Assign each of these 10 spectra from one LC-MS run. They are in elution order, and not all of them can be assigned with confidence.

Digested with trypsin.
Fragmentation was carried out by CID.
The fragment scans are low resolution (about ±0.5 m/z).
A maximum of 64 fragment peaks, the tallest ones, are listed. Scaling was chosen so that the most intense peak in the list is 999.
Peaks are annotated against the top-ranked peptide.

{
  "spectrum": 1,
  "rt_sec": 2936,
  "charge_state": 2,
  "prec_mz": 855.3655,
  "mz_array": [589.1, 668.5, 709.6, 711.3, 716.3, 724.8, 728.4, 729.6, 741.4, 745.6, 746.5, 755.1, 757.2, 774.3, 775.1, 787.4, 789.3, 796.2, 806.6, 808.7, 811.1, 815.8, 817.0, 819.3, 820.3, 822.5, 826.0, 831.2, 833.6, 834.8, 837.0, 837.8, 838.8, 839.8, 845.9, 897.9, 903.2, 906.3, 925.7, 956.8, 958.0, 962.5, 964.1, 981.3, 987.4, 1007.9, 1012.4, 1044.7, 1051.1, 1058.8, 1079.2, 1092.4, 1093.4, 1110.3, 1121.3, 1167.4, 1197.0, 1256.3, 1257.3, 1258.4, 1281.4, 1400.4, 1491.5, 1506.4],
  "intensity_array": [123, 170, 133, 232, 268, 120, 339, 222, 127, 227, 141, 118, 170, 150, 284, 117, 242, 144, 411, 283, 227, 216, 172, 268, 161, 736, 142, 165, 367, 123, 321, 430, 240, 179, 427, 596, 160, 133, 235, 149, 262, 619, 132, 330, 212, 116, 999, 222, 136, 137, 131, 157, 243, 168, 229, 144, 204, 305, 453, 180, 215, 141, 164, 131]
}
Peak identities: y7 = 796.2, y9 +QG = 981.3, y11 +FQ = 1256.3, b6 = 728.4, b6-NH3 = 711.3, precursor-H2O²⁺ = 845.9
Suggested sequence: FAAYFQQGDM(+15.99)ESNGK with an M+1 precursor (0.40) / FAAYFQ(+0.98)QGDM(+15.99)ESNGK (0.25) / FAAYFQQGDM(+15.99)ESN(+0.98)GK (0.10) / FAAYFQQ(+0.98)GDM(+15.99)ESNGK (0.05)
Neutral mass: 1708.716 Da (M+1 peak)

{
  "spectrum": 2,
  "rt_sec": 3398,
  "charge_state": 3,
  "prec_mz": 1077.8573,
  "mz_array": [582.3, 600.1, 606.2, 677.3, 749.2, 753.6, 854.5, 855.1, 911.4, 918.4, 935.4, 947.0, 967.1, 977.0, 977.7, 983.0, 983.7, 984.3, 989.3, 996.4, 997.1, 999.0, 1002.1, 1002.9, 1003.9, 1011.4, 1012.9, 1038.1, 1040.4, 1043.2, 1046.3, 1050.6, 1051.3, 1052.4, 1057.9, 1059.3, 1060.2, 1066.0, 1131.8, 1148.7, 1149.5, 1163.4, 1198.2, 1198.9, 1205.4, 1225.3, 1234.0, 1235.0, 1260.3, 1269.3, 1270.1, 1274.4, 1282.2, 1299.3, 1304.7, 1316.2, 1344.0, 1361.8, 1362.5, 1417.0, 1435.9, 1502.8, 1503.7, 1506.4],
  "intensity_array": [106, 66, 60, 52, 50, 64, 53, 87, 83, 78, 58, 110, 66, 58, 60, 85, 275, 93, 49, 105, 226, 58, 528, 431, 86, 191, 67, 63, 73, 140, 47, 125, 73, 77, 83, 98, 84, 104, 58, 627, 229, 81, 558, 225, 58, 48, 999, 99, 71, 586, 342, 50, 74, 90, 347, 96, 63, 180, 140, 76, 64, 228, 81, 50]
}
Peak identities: y5 = 600.1, y10 = 1163.4, y16²⁺ = 911.4, y18²⁺ +AQ = 1011.4, y20²⁺ +FQ = 1148.7, y21²⁺ +V = 1198.2, y22²⁺ +A = 1234.0, y23²⁺ +A = 1269.3, y24²⁺ +A = 1304.7, y25²⁺ +N = 1361.8, y28²⁺ +GPQ = 1502.8, b10 = 935.4, b19²⁺ = 977.0, b25²⁺ = 1316.2, y19-H2O²⁺ = 1066.0, b7-NH3 = 677.3, b10-NH3 = 918.4, y5-H2O or y10²⁺ = 582.3, y28³⁺ or y18-H2O²⁺ = 1002.1
Suggested sequence: LLGPQNAAAVFQAQNSDVQDSPQHNPEQAR with an M+1 precursor (0.90)
Molecular formula: C136H212N44O48 | Calculated monoisotopic mass: 3229.5501 Da | Backbone bonds with an ion: 12 of 29 | Neutral mass: 3230.550 Da (M+1 peak)

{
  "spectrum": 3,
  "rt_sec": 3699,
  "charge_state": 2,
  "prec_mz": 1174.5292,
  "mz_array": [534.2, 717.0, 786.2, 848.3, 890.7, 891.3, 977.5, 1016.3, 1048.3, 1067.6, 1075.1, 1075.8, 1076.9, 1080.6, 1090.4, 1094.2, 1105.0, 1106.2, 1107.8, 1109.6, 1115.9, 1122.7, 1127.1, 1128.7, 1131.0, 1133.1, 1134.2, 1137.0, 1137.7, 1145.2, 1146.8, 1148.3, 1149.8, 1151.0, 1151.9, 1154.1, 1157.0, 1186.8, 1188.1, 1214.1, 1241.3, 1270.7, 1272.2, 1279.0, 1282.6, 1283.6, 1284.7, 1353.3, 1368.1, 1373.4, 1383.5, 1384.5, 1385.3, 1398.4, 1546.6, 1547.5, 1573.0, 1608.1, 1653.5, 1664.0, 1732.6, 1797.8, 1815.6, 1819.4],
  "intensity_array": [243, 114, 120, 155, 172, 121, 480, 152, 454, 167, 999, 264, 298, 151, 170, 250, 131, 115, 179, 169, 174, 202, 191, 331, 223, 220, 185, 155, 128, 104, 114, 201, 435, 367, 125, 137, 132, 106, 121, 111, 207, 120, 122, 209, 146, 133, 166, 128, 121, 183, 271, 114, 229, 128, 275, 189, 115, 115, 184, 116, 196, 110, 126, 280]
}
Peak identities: y6 = 534.2, y9 +NSI = 848.3, y10 +E = 977.5, y11 +A = 1048.3, y13 +CM = 1282.6, y14 +T = 1383.5, y15 +Y = 1546.6, y17 +GE = 1732.6, y18 +S = 1819.4, b13-H2O = 1353.3, y13 iso1 = 1283.6, y14 iso1 = 1384.5, y15 iso1 = 1547.5
Suggested sequence: VSINDSGEYTCMAENSIGTAASK (0.90)
Molecular formula: C95H154N26O39S2 | Calculated monoisotopic mass: 2347.0308 Da | Backbone bonds with an ion: 9 of 22 | Neutral mass: 2347.044 Da

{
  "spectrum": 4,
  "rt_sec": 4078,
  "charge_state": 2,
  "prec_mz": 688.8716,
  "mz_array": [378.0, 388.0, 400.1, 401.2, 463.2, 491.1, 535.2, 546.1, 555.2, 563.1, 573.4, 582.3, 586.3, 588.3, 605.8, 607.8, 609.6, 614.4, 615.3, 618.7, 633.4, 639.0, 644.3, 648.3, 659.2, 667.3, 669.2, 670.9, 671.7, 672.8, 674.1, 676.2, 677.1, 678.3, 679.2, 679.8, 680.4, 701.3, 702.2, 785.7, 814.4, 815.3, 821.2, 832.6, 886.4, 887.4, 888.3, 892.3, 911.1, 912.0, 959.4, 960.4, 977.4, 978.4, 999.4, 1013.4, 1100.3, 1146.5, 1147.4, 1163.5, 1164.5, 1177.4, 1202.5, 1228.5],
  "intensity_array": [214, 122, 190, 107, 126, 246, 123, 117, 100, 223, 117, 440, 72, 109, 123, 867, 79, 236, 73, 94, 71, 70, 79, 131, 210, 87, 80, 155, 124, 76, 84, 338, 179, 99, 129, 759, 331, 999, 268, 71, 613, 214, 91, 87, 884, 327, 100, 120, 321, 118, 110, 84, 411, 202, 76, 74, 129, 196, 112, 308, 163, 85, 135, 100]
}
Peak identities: y3 +LIR = 401.2, y5 +GQ = 586.3, y6 +N(+0.98) = 701.3, y7 +L = 814.4, y8 +Y = 977.4, y9 +W = 1163.5, y9²⁺ = 582.3, b3 +VNW = 400.1, b4 +Y = 563.1, b5 +L = 676.2, b10 = 1202.5, y9-NH3 = 1146.5, b4-NH3 = 546.1, b5-NH3 = 659.2, b8-NH3 = 959.4, a4 = 535.2, precursor-H2O²⁺ = 679.8, b5 iso1 = 677.1, y6 iso1 = 702.2, y7 iso1 = 815.3, y8 iso1 = 978.4, y9-NH3 iso1 = 1147.4, y9 iso1 = 1164.5
Suggested sequence: VNWYLN(+0.98)GQLIR (0.98)
Molecular formula: C64H97N17O17 | Calculated monoisotopic mass: 1375.7248 Da | Backbone bonds with an ion: 7 of 10 | Neutral mass: 1375.729 Da

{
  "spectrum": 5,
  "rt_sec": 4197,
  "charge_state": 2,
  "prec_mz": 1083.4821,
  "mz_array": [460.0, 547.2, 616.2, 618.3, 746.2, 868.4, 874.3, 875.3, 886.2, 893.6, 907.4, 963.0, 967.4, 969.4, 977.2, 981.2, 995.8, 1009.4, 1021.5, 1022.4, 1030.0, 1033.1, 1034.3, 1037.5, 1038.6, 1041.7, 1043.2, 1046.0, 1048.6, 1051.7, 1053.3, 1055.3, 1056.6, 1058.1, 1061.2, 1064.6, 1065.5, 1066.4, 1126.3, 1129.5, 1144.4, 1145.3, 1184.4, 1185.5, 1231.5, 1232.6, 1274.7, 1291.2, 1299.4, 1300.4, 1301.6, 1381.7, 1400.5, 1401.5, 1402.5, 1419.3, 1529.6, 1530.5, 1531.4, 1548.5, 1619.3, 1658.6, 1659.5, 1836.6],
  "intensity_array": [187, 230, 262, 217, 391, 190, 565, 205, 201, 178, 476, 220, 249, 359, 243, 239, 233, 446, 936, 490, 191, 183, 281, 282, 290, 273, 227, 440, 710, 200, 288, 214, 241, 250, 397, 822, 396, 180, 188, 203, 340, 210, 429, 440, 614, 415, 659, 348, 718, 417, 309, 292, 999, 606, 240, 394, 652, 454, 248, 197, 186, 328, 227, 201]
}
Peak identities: y4 = 460.0, y5 +S = 547.2, y6 +A = 618.3, y7 +Q = 746.2, y8 +Q = 874.3, y9 +F = 1021.5, y10 +Y = 1184.4, y11 +N(+0.98) = 1299.4, y12 +T = 1400.5, y13 +E = 1529.6, y14 +E = 1658.6, y15²⁺ +I = 886.2, b8 = 981.2, b9 +Y = 1144.4, b10 +F = 1291.2, b11 +Q = 1419.3, b9-H2O = 1126.3, y8 iso1 = 875.3, y9 iso1 = 1022.4, b9 iso1 = 1145.3, y11 iso1 = 1300.4, y12 iso1 = 1401.5, y13 iso1 = 1530.5, y14 iso1 = 1659.5
Suggested sequence: YDDIEETN(+0.98)YFQQASELAK with an M+1 precursor (0.90)
Molecular formula: C95H137N21O37 | Calculated monoisotopic mass: 2163.9484 Da | Backbone bonds with an ion: 12 of 17 | Neutral mass: 2164.950 Da (M+1 peak)

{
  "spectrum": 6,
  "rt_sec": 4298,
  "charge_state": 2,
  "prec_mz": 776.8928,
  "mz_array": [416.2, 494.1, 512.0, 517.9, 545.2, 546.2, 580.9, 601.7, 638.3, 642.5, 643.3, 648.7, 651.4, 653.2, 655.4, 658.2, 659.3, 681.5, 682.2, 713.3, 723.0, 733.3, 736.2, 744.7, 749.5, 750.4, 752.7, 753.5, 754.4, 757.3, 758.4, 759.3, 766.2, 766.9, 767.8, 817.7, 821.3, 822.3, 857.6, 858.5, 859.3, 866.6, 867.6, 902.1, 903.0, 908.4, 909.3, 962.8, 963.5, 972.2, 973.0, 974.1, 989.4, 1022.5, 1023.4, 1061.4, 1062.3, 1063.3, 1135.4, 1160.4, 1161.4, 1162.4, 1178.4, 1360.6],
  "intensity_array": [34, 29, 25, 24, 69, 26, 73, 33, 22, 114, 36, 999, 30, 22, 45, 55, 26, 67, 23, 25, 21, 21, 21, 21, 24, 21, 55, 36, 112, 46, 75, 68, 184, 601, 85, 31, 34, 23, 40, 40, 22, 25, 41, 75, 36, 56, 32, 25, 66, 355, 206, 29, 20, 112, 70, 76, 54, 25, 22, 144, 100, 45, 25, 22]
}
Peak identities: y3 +QLR = 416.2, y4 +E = 545.2, y5 +L = 658.2, y6 +Y = 821.3, y7 +S = 908.4, y8 +N = 1022.5, y9 +L = 1135.4, b7-H2O = 713.3, b9-H2O = 989.4, b12-NH3 = 1360.6, precursor-H2O²⁺ = 766.9, y4 iso1 = 546.2, y5 iso1 = 659.3, y6 iso1 = 822.3, y7 iso1 = 909.3, y8 iso1 = 1023.4
Suggested sequence: ELSSLNSYLEQLR with an M+1 precursor (0.30) / ELSSLN(+0.98)SYLEQLR (0.05) / other (0.65)
Either deamidation, or the instrument picked a heavier isotope.
Neutral mass: 1551.771 Da (M+1 peak)

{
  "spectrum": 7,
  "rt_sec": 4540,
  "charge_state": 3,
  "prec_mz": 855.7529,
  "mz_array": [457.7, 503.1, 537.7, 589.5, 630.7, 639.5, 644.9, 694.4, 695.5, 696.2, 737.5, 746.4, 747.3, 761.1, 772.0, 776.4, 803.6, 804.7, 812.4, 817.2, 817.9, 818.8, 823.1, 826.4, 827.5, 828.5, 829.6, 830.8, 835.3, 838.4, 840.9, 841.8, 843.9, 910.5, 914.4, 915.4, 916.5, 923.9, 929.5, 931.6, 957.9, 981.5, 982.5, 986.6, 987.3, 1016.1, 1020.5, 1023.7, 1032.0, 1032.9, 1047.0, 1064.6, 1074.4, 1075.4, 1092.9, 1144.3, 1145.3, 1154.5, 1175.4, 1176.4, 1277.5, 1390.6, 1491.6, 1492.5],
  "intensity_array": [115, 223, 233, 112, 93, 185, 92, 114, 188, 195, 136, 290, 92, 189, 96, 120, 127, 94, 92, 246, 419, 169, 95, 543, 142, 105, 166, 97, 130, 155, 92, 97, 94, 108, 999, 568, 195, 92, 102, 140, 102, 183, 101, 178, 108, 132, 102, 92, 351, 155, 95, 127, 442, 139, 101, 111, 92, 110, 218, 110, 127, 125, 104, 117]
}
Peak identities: y5 = 503.1, y9 = 914.4, y9²⁺ = 457.7, y10 +C(+57.02) = 1074.4, y10²⁺ = 537.7, y11 +T = 1175.4, y12²⁺ +L = 644.9, y13²⁺ +V = 694.4, y17²⁺ = 929.5, b10 = 1277.5, b11 +L = 1390.6, b11²⁺ = 696.2, b12 +T = 1491.6, b12²⁺ = 746.4, b13²⁺ +C(+57.02) = 826.4, b17²⁺ = 1032.0, a8 = 987.3, b13-NH3²⁺ or b13-H2O²⁺ = 817.9, y9 iso1 = 915.4, y10 iso1 = 1075.4, y11 iso1 = 1176.4, b12 iso1 = 1492.5
Suggested sequence: FMWNEHLGYVLTC(+57.02)PSNLGTGLR (0.90)
Molecular formula: C115H173N31O32S2 | Calculated monoisotopic mass: 2564.2304 Da | Backbone bonds with an ion: 7 of 21 | Neutral mass: 2564.237 Da

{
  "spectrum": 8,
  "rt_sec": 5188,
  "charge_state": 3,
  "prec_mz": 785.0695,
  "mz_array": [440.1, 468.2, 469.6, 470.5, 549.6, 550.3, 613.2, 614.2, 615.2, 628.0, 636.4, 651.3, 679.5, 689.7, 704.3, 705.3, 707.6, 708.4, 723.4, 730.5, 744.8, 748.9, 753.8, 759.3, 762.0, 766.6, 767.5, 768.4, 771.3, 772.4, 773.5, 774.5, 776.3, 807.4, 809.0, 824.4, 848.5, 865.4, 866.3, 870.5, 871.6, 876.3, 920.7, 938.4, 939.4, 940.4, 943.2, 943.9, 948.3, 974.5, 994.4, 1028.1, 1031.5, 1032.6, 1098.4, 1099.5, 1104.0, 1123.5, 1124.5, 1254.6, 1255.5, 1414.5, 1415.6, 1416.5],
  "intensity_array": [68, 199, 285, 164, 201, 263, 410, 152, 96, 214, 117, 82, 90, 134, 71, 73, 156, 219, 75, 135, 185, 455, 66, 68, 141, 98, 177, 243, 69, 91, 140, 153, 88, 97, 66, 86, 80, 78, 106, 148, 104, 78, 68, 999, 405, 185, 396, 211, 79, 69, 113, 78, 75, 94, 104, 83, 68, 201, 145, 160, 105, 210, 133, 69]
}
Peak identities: y5 = 613.2, y8 +PDI = 938.4, y8²⁺ = 469.6, y9 +C(+57.02) = 1098.4, y12²⁺ +EEM = 744.8, y16²⁺ = 943.2, y18²⁺ +GL = 1028.1, b5 = 468.2, b9 = 865.4, b10 +E = 994.4, b11 +E = 1123.5, b12 +M = 1254.6, b12²⁺ = 628.0, b13 +C(+57.02) = 1414.5, b13²⁺ = 707.6, b16²⁺ +PDI = 870.5, y7-NH3 = 824.4, a5 = 440.1, a7 = 651.3, y5 iso1 = 614.2, y8 iso1 = 939.4, y9 iso1 = 1099.5, b11 iso1 = 1124.5, b12 iso1 = 1255.5, b13 iso1 = 1415.6
Suggested sequence: AILGLPNSVEEMC(+57.02)PDIPVLER with an M+1 precursor (0.90)
Molecular formula: C102H170N26O33S2 | Calculated monoisotopic mass: 2351.1865 Da | Backbone bonds with an ion: 8 of 20 | Neutral mass: 2352.187 Da (M+1 peak)

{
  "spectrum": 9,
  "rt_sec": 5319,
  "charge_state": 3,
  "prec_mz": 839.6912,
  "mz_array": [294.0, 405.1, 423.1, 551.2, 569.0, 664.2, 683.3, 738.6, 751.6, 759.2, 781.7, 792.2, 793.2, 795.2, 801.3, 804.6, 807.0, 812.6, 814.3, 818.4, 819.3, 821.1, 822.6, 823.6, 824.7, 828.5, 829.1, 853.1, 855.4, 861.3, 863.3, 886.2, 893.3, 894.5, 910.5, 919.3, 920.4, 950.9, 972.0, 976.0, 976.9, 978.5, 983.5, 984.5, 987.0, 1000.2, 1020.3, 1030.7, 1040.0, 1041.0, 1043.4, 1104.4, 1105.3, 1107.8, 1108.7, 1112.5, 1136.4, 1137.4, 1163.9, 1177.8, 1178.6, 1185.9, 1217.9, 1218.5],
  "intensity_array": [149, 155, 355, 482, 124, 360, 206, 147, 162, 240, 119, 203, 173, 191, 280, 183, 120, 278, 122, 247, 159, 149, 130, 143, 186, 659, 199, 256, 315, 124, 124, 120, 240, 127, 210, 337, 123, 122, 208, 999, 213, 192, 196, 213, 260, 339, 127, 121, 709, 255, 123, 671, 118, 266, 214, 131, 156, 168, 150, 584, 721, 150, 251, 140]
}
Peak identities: y2 +FK = 294.0, y3 +E = 423.1, y4 +Q = 551.2, y5 +I = 664.2, y6 +Q = 792.2, y7 +T = 893.3, y12²⁺ = 759.2, b9 = 853.1, b10 +F = 1000.2, b15²⁺ = 812.6, b16²⁺ +T = 863.3, b20²⁺ = 1112.5, y3-H2O = 405.1, b16-H3PO4²⁺ = 814.3, y9 or b12-H3PO4 = 1136.4, b21²⁺ or y20-H2O²⁺ = 1185.9, precursor-H3PO4³⁺ = 807.0, y7 iso1 = 894.5
Suggested sequence: AGAEGS(+79.97)SNVFSM(+15.99)FDQTQIQEFK (0.40) / AGAEGSS(+79.97)NVFSM(+15.99)FDQTQIQEFK (0.35) / AGAEGSSNVFS(+79.97)M(+15.99)FDQTQIQEFK (0.10) / other (0.15)
Positional isomers that this scan does not fully resolve.
Neutral mass: 2516.052 Da

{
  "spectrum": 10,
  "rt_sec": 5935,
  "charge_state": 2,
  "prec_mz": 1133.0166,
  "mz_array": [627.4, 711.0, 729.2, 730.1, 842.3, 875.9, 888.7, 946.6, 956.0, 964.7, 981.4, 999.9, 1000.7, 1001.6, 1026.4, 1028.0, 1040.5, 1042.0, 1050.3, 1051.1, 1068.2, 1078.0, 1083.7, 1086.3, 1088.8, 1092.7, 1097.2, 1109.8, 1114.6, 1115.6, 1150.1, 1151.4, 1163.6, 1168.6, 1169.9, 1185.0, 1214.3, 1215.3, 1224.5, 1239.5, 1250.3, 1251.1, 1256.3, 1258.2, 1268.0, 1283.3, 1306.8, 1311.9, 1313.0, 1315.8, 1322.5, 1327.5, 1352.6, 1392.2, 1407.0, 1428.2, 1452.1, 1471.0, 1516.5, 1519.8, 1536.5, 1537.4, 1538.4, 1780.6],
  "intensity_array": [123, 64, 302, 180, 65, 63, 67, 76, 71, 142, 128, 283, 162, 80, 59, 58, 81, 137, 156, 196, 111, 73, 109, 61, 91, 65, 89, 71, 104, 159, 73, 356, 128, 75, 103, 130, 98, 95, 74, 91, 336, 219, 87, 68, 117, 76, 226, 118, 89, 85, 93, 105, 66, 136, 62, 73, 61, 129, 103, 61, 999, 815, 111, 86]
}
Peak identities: y6 = 729.2, y7 +I = 842.3, y10 +HPY = 1239.5, b9 = 1026.4, b13 = 1536.5, b15 +PF = 1780.6, b17²⁺ +FA = 999.9, y6 iso1 = 730.1, b13 iso1 = 1537.4
Suggested sequence: AYEDAAEEFHPYIPFFATF (0.99)
Molecular formula: C111H141N21O31 | Calculated monoisotopic mass: 2264.0102 Da | Backbone bonds with an ion: 5 of 18 | Neutral mass: 2264.019 Da